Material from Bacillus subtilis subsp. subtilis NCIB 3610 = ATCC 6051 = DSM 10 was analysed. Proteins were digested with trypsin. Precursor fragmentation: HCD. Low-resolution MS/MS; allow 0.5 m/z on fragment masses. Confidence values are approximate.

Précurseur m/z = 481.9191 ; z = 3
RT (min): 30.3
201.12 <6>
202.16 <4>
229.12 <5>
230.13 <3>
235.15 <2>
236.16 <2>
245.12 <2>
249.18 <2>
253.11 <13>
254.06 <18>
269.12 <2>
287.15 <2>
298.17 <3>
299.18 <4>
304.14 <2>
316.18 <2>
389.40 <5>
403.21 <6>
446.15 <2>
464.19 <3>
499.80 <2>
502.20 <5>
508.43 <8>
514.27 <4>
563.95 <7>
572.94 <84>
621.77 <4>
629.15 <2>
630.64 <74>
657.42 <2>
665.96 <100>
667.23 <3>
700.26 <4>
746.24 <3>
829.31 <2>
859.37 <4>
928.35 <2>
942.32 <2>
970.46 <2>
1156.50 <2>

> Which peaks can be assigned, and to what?
304.14 [y2+] | 403.21 [y3+] | 502.20 [y4+] | 508.43 [y8++] | 572.94 [y9++] | 630.64 [y10++] | 665.96 [y11++] | 746.24 [y6+] | 859.37 [y7+] | 942.32 [b8+]

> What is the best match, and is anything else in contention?
IADERLDEVVER, secure